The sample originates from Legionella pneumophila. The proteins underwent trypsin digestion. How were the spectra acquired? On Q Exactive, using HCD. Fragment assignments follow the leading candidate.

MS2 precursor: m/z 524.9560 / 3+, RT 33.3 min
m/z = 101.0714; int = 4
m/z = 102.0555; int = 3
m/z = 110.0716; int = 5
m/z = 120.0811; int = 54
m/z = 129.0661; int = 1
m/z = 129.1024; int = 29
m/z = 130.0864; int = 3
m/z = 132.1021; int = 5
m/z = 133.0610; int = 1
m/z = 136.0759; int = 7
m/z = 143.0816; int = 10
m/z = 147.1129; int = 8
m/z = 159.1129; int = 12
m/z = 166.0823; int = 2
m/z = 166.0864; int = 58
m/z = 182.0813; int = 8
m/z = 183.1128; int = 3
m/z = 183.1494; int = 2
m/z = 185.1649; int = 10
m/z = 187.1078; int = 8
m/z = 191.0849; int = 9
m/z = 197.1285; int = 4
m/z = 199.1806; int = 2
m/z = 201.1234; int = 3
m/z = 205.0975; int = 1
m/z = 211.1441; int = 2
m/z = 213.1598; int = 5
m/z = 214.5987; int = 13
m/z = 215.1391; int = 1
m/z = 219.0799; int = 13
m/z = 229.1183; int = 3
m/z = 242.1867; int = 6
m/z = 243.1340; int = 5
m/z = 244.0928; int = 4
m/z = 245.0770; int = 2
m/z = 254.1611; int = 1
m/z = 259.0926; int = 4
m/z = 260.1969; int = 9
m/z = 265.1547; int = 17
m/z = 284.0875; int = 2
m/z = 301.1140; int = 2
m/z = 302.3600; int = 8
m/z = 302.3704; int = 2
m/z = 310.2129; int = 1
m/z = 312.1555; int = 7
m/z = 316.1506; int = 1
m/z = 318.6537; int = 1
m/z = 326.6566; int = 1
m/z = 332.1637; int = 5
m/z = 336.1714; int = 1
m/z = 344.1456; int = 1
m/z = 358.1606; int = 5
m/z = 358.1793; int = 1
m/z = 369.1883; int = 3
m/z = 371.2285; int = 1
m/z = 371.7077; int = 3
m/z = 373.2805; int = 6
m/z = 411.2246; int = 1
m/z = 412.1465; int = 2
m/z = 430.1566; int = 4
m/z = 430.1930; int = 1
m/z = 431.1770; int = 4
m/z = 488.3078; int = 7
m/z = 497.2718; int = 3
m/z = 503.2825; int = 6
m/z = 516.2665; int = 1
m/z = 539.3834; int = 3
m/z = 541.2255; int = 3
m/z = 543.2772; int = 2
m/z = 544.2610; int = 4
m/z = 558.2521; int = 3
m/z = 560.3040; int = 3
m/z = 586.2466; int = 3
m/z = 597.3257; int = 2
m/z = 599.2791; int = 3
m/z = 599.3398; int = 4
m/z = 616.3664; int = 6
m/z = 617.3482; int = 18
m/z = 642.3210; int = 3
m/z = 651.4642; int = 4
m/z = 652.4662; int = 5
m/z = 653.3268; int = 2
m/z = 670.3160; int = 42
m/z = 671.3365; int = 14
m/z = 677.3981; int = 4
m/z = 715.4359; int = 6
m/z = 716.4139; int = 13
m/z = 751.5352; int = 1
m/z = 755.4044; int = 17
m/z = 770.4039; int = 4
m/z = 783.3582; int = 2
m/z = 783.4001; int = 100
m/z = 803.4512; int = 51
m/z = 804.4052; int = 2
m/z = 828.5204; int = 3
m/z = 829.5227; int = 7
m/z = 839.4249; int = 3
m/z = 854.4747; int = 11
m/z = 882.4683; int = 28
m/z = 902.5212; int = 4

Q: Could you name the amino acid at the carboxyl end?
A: Lysine, written K.

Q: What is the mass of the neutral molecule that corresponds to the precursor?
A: Computed: 1571.846 Da. Method: (m/z − 1.00728) × 3.

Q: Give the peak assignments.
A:
- immonium Q, 101.0714
- immonium E, 102.0555
- y1-H2O, 129.1024
- y1-NH3, 130.0864
- y1, 147.1129
- b2, 242.1867
- y2, 260.1969
- b6++, 336.1714
- b3, 371.2285
- y3, 373.2805
- b4-NH3, 411.2246
- y4, 488.3078
- b5, 543.2772
- y5-H2O, 599.3398
- y5, 617.3482
- b6-H2O, 653.3268
- b6, 671.3365
- y6, 716.4139
- b7, 770.4039
- y7, 803.4512
- b8-H2O, 839.4249
- y8, 902.5212

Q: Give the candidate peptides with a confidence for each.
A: IKEGDQVSVEDLLK, probability 99%

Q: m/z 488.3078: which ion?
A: The identity of the m/z 488.3078 peak is y4: the last 4 residues (DLLK), charge 1+.

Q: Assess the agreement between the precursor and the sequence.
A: From the calculated m/z, 524.9542, an error of +3.5 ppm follows.

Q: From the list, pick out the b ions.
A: b2, b3, b5, b6 and b7.